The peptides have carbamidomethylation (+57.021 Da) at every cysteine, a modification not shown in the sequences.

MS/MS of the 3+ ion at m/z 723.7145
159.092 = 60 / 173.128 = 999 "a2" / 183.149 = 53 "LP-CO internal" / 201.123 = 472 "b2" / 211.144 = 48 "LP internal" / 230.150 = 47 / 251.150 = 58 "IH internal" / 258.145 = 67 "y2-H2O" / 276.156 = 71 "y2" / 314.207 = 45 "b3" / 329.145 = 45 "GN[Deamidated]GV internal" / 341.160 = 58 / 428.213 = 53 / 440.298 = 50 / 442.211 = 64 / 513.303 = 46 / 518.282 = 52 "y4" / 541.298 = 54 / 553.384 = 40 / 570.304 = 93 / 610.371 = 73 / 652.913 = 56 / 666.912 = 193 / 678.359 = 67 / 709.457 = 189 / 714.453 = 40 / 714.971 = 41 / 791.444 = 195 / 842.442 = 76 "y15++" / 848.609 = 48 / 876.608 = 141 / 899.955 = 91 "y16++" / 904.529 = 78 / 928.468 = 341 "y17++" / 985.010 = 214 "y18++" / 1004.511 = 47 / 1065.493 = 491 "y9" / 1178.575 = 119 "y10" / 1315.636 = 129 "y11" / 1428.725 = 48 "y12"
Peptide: SIIGN[Deamidated]GVVIHLPGMFDEIEK (0.98)
Molecular formula: C98H157N23O30S; Calculated monoisotopic mass: 2168.1187 Da; Backbone bonds with an ion: 10 of 19; Precursor neutral mass: 2168.122 Da; Residues the ladder does not order: S1-I2, G6-V8, P12-D16, E17-I18, E19-K20

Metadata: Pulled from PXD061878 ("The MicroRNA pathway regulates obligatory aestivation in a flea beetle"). Species of origin: Psylliodes chrysocephalus. Protein cleavage by trypsin. The measurements used Q Exactive as the mass spectrometer and HCD for fragmentation.